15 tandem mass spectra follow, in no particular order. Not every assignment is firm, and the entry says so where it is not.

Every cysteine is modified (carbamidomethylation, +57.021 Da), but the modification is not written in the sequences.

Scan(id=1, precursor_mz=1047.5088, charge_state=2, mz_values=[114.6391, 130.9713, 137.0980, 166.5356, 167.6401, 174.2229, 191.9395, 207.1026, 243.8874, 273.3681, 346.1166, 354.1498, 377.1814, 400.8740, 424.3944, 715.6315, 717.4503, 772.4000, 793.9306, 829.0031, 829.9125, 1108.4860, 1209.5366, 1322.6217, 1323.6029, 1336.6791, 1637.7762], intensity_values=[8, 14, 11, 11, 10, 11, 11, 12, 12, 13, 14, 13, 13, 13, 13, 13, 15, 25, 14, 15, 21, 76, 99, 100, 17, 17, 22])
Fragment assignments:
y10	1209.5366
y11 +L	1322.6217
y14 +MAL	1637.7762
b7	772.4000
Candidates, best first:
1. QKAEMALLVMDEEEDSKK (confidence 0.60)
2. other (confidence 0.40)

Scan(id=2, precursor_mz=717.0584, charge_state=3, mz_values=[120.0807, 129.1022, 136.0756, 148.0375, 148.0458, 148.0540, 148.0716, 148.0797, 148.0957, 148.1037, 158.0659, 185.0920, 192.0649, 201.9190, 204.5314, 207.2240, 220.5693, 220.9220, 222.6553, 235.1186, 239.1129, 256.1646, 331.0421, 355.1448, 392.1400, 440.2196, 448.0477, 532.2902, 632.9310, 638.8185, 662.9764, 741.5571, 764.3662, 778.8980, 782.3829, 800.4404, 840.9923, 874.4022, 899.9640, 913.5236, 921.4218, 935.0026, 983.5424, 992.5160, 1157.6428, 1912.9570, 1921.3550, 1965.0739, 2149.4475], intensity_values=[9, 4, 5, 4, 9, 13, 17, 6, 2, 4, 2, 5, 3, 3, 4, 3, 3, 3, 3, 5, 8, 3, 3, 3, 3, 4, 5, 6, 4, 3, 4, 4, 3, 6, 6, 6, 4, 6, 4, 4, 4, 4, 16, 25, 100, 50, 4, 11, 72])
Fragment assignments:
y8	800.4404
y9 +L	913.5236
y11 +PF	1157.6428
y18	1965.0739
b2 +SP	185.0920
b5 +PHI	532.2902
b7 +YS	782.3829
b8++ +P	440.2196
b9 +I	992.5160
y1-H2O	129.1022
b7-H2O	764.3662
internal-AIA	256.1646
F immonium	120.0807
Y immonium	136.0756
Candidates, best first:
1. SPPHIYSPIPFLGHAIAFGK (confidence 0.90)

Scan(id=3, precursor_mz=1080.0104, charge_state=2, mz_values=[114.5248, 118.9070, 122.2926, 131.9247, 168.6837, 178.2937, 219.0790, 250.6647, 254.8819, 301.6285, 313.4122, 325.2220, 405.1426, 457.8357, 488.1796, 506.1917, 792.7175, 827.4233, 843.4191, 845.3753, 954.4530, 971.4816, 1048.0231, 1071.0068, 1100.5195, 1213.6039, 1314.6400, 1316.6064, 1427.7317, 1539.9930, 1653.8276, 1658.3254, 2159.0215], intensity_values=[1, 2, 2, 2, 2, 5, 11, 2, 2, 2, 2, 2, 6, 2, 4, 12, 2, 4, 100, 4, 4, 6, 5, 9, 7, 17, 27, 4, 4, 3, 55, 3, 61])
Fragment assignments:
y8	843.4191
y9 +Q	971.4816
y10 +E	1100.5195
y11 +L	1213.6039
y12 +T	1314.6400
y13 +L	1427.7317
y15 +PE	1653.8276
y15++	827.4233
b2 +M(ox)A	219.0790
b4 +GE	405.1426
b5 +T	506.1917
b8 +PEL	845.3753
b12	1316.6064
y9-NH3	954.4530
b5-H2O	488.1796
prec-H2O++	1071.0068
prec	2159.0215
Candidates, best first:
1. M(ox)AGETPELTLEQPPQDASTK (confidence 0.90)

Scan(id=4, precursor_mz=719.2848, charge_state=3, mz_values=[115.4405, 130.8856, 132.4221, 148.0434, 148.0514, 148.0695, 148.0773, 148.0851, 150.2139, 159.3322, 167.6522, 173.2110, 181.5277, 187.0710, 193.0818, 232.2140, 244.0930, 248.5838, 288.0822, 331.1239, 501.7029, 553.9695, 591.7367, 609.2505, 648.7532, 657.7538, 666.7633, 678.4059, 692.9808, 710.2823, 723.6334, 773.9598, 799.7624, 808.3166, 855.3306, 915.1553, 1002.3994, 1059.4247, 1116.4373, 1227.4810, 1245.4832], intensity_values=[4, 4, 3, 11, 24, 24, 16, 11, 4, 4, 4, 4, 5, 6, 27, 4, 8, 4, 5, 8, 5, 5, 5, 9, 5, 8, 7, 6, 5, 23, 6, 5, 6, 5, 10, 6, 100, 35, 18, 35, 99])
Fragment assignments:
y11	1227.4810
y12++ +S	657.7538
b12	1245.4832
y12-H2O++	648.7532
y16-H2O++	855.3306
internal-ESN	331.1239
Candidates, best first:
1. (pyro)-QTESNPAMSNSDEESNGTM(ox)K (confidence 0.40)
2. (pyro)-QTESNPAM(ox)SNSDEESNGTMK (confidence 0.20)
3. other (confidence 0.40)
Same sequence; the site is what is uncertain.

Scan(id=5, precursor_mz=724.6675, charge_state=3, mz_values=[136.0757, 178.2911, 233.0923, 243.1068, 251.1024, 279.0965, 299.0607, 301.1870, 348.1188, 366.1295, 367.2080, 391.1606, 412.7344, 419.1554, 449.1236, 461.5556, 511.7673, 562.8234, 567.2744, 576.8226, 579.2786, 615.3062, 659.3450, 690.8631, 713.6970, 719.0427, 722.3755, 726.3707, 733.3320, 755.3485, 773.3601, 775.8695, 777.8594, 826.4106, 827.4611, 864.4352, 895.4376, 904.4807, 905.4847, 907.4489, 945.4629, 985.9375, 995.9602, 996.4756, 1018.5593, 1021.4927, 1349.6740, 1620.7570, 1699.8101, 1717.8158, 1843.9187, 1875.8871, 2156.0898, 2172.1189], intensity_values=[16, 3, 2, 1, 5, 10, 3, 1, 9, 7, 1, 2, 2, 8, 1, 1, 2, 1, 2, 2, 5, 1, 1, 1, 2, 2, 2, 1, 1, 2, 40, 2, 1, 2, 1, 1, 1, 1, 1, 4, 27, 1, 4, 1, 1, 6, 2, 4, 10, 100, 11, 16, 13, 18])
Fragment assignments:
y5	773.3601
b7	907.4489
b8 +N	1021.4927
Y immonium	136.0757
Candidates, best first:
1. EKTKCM(ox)INQYSNYYWK (confidence 0.60)
2. other (confidence 0.40)

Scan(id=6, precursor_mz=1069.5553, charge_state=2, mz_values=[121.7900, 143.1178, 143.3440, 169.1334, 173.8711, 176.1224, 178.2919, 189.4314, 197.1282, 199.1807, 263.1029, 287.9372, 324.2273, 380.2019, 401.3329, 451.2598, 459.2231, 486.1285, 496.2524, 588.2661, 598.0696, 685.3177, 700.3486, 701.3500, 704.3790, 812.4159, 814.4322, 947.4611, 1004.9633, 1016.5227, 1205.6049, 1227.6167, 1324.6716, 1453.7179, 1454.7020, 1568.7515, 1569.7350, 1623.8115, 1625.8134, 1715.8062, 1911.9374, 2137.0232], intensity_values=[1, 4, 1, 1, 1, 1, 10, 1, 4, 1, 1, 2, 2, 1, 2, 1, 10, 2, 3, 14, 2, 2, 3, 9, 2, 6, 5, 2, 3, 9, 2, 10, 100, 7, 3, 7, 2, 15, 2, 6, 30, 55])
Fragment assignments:
y6	704.3790
y9 +PTN	1016.5227
y11 +PN	1227.6167
y12 +P	1324.6716
y13 +E	1453.7179
y14 +D	1568.7515
y15 +F	1715.8062
y17 +PV	1911.9374
b3 +ILP	324.2273
b7	814.4322
y17-H2O++	947.4611
a2	199.1807
internal-PV-CO	169.1334
internal-PV	197.1282
internal-FD	263.1029
internal-PVFD	459.2231
internal-PVFDE	588.2661
internal-PVFDEP	685.3177
Candidates, best first:
1. ILPVFDEPPNPTNVEESLK (confidence 0.99)

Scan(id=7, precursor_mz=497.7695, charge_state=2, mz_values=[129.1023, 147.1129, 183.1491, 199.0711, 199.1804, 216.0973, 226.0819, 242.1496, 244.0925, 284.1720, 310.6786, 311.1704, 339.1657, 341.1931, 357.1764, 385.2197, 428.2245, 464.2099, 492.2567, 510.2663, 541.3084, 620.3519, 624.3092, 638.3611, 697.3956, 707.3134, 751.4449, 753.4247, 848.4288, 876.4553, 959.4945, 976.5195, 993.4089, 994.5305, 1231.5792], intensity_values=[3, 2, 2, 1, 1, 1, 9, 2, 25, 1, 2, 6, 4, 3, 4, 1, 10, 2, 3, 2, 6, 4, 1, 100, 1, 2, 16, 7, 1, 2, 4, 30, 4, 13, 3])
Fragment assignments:
y1 +K	147.1129
y5	638.3611
y6 +L	751.4449
b2 +EN	244.0925
b3 +L	357.1764
b7	848.4288
y1-H2O	129.1023
y5-H2O	620.3519
y5-H2O++	310.6786
y5-NH3++	311.1704
b2-H2O	226.0819
b3-H2O	339.1657
a2	216.0973
prec	994.5305
internal-RSFT	492.2567
Candidates, best first:
1. ENLRSFTK (confidence 0.50)
2. ENLSRFTK (confidence 0.20)
3. other (confidence 0.30)
The order of two neighbouring residues is in doubt.

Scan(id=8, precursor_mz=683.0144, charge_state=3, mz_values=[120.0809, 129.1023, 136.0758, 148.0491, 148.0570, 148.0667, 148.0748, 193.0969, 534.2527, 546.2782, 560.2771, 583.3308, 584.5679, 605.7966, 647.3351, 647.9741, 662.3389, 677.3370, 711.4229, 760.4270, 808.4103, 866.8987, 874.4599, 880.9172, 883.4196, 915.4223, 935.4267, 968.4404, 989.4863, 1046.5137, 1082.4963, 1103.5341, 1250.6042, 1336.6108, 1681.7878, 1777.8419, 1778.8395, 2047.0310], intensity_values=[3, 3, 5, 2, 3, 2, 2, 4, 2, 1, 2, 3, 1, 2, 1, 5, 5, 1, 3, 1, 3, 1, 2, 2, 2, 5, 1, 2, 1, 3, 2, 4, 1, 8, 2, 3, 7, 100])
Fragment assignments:
y5	546.2782
y7 +YV	808.4103
y8 +C	968.4404
y9++ +V	534.2527
y12 +PGD	1336.6108
b5	583.3308
b6 +K	711.4229
prec-NH3+++	677.3370
prec	2047.0310
Y immonium	136.0758
Candidates, best first:
1. RNVNVKPGDVCYVAGWGR (confidence 0.90)

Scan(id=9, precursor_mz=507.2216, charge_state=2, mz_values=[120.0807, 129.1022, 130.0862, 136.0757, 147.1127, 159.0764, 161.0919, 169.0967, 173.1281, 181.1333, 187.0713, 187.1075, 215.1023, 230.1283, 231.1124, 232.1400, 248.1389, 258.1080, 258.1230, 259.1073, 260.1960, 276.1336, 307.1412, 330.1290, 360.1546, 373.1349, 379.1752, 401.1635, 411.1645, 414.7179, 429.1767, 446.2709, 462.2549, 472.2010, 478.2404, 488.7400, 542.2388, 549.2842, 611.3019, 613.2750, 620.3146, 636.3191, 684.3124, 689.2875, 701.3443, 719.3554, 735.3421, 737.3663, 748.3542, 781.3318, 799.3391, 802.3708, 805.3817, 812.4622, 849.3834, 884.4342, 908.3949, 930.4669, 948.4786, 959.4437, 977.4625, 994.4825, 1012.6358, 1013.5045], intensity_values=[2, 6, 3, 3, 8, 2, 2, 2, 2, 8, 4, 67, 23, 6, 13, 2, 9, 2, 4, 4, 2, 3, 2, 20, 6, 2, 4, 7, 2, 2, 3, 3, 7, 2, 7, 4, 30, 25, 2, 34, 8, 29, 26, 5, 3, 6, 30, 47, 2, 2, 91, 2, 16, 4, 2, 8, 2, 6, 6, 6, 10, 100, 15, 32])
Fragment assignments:
y2 +GR	232.1400
y3 +M(ox)	379.1752
y4 +Y	542.2388
y5 +A	613.2750
y5++	307.1412
y6 +A	684.3124
y7 +D	799.3391
b2 +DV	215.1023
b3 +D	330.1290
b4 +A	401.1635
b5 +A	472.2010
y4-CH4SO	478.2404
y6-CH4SO	620.3146
y7-CH4SO	735.3421
y7-H2O	781.3318
a2	187.1075
internal-DAA	258.1080
Y immonium	136.0757
Candidates, best first:
1. DVDAAYM(ox)GR (confidence 0.99)

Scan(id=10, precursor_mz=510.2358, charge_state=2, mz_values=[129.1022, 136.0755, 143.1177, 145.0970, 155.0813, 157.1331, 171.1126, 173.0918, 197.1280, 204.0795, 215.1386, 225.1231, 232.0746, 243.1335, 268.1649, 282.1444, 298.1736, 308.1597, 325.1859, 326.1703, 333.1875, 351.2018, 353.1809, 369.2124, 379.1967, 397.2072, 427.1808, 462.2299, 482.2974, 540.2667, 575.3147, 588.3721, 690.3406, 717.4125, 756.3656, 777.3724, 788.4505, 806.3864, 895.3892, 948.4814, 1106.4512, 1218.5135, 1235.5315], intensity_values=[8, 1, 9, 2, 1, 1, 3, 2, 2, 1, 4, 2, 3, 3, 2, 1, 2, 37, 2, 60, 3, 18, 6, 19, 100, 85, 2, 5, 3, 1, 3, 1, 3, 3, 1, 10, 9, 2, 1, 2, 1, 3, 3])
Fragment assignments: no ion series assigned
Candidates, best first: unassigned

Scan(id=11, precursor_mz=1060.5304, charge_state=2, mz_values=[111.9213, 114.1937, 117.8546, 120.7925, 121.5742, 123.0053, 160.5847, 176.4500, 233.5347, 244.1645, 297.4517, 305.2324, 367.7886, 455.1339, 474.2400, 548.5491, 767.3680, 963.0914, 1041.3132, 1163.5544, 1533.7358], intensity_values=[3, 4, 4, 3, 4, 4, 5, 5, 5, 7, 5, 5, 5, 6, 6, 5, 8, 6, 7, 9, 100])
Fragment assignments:
y2 +PK	244.1645
y10	1163.5544
y14	1533.7358
y14++	767.3680
b4	474.2400
Candidates, best first:
1. SLLCLPSSVSCGQITCIPK (confidence 0.60)
2. other (confidence 0.40)

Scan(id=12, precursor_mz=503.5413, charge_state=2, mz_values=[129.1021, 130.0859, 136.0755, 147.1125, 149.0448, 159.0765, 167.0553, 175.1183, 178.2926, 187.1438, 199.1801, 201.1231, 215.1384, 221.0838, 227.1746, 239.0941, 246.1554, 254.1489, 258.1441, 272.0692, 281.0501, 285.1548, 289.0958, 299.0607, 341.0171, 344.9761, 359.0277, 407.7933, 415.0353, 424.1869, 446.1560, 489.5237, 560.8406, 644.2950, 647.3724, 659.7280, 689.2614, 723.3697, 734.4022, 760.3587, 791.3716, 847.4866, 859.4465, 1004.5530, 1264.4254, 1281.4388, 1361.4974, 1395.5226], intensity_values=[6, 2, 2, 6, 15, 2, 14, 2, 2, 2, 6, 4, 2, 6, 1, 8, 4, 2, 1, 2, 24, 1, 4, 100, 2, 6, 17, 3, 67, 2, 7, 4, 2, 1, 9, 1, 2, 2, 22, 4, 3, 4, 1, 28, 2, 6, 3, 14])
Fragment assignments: no ion series assigned
Candidates, best first: unknown

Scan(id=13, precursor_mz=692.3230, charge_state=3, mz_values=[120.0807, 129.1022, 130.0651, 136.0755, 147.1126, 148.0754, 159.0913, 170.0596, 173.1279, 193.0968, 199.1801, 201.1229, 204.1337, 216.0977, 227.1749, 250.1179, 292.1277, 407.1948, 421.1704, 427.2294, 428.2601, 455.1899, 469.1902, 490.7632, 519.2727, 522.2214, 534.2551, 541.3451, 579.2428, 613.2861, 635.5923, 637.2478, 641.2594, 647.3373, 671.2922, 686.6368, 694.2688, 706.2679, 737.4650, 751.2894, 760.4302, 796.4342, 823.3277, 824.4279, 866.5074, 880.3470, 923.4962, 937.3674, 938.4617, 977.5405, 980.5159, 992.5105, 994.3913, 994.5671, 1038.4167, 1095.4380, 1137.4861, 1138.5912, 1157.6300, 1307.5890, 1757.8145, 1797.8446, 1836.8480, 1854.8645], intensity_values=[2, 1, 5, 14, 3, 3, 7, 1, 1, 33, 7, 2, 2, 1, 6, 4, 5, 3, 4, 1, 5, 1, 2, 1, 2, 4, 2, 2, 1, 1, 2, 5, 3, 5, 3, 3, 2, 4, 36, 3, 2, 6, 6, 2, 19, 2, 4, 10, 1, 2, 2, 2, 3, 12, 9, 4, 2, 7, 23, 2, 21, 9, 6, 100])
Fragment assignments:
y1 +K	147.1126
y1-H2O	129.1022
prec-NH3+++	686.6368
F immonium	120.0807
Y immonium	136.0755
Candidates, best first:
1. FPELNGGHSYCRNPGNQK (confidence 0.30)
2. other (confidence 0.70)

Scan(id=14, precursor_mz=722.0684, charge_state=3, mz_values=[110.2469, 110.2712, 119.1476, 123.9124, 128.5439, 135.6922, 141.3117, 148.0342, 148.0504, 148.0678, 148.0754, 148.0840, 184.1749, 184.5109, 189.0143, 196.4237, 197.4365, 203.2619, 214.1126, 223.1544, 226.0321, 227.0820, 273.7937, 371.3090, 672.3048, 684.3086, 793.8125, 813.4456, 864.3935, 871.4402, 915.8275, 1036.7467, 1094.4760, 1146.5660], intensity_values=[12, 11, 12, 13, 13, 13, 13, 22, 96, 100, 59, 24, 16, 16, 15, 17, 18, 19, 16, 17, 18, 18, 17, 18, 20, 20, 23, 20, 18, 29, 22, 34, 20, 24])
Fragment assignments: no ion series assigned
Candidates, best first: no reliable match

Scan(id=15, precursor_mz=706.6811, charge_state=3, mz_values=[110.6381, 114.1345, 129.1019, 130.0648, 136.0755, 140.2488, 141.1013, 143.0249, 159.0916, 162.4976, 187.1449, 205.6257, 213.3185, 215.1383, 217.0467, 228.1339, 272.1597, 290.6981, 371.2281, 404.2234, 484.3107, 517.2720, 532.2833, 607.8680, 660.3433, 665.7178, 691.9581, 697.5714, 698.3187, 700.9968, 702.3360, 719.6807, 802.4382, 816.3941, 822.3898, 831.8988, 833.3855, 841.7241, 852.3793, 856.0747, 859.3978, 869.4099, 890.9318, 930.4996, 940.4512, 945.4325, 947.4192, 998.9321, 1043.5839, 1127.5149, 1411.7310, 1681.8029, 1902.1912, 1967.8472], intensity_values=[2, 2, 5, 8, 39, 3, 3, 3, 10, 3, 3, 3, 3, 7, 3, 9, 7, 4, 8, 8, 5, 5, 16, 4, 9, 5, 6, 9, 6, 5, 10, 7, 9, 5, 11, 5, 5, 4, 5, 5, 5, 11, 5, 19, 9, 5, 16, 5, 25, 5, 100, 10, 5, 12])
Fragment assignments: no ion series assigned
Candidates, best first: unknown

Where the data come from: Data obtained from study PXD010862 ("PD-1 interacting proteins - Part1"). The sample was taken from Mus musculus. The study identifies proteins interacting with the coinhibitory receptor PD-1 in primary mouse CD4+ effector T cells by affinity purification of endogenously Twin-Strep-tagged PD-1 followed by mass spectrometry. Cells from PD-1-OST knock-in mice and from wild-type control mice were left unstimulated or treated with pervanadate for 2, 5 or 15 min, in three independent biological replicates. enzyme=trypsin. The mass spectrometer used for acquisition was Orbitrap Fusion Lumos. Processing: isotope clusters collapsed and converted to charge 1; other peaks left as measured.